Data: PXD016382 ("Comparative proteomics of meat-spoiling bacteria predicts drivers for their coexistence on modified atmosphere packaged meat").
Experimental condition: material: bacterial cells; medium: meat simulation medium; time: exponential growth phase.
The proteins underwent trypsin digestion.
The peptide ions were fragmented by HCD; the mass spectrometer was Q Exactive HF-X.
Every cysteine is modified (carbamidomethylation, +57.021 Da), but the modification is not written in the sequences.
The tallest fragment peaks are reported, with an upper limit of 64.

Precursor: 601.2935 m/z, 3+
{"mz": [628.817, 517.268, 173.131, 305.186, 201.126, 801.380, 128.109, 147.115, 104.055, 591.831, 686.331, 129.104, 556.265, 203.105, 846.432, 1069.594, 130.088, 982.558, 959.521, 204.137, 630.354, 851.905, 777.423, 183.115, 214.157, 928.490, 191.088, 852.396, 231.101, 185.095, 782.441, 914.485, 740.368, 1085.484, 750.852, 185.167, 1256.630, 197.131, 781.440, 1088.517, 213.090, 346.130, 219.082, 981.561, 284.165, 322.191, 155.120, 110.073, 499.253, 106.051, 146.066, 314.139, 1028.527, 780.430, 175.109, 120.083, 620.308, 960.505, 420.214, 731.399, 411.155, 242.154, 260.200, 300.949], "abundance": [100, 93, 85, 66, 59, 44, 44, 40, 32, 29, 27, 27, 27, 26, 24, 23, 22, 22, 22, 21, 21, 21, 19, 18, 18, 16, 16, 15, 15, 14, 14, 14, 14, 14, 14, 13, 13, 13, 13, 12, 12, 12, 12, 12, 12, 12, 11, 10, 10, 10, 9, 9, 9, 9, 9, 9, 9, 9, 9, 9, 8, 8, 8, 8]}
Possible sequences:
* VTTEDPMNHFLPDTGK	99%
Modified residues: none | Theoretical neutral mass: 1800.8352 Da | Precursor mass error: +13.0 ppm | Share of listed intensity explained: 67% | Cleavages seen: 14 of 15
Peak labels: 104.055: immonium M | 110.073: immonium H | 120.083: immonium F | 129.104: y1-H2O | 130.088: y1-NH3 | 147.115: y1 | 173.131: a2 | 175.109: internal TT-CO | 183.115: b2-H2O | 185.095: internal DP-CO | 201.126: b2 | 203.105: internal TT | 204.137: y2 | 213.090: internal DP | 231.101: internal TE | 284.165: b3-H2O | 305.186: y3 | 314.139: internal PDT | 346.130: internal TED | 420.214: y4 | 499.253: y5-H2O | 517.268: y5 | 620.308: y11-NH3 2+ | 628.817: y11 2+ | 630.354: y6 | 686.331: y12 2+ | 740.368: internal PMNHFL | 750.852: y13 2+ | 777.423: y7 | 801.380: y14 2+ | 851.905: y15 2+ | 914.485: y8 | 1028.527: y9 | 1256.630: y11